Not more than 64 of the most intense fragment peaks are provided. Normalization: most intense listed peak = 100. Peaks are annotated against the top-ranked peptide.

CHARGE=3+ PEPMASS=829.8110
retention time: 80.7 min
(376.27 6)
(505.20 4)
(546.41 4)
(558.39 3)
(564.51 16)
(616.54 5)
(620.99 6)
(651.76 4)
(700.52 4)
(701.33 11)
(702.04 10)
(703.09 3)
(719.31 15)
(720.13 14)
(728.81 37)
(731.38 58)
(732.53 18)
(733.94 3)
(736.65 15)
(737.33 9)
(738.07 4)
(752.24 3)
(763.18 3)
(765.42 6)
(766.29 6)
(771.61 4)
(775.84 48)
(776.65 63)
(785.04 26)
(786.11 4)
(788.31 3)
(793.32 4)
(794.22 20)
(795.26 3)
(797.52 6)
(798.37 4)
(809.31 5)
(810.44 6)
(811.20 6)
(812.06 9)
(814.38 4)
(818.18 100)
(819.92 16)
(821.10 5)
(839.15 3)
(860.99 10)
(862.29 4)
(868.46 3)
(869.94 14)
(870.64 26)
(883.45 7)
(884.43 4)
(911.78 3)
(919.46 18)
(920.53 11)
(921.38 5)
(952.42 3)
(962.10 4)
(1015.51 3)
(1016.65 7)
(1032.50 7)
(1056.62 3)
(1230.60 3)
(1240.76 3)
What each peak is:
- 376.27: y1 +K[+229.1629]
- 505.20: y2 +E
- 731.38: y4 +PE
- 919.46: y6 +ST
- 1032.50: y7 +L
- 797.52: b5
- 564.51: b8 2+ +MQA
- 1240.76: b9 +L
- 620.99: b9 2+
- 728.81: b11 2+ +NT
- 785.04: b12 2+ +L
- 814.38: y5-H2O
- 719.31: b11-H2O 2+
- 775.84: b12-H2O 2+
- 869.94: b14-H2O 2+
- 819.92: b13-H2O 2+ or b13-NH3 2+
- 732.53: y4 M+1
- 798.37: b5 M+1
- 920.53: y6 M+1
Best match: [+229.1629]-EVLLLMQALNTLSTPEEK[+229.1629] - fairly confident, 90%
Modified residues: a TMT 6/10/11-plex tag on the N-terminus and a TMT 6/10/11-plex tag on K18
Monoisotopic mass: 2486.4072 Da
Error: +1.6 ppm
Explained intensity: 43%
Measured neutral mass: 2486.411 Da
Stretches of unproven order: E1-L5, M6-A8, N10-T11, S13-T14, P15-E16

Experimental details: Species sampled: Homo sapiens. Sample conditions: material: cell line lysate. Proteolytic enzyme: trypsin. Recorded with CID fragmentation (instrument: Orbitrap Fusion). Low-resolution MS/MS; allow 0.5 m/z on fragment masses.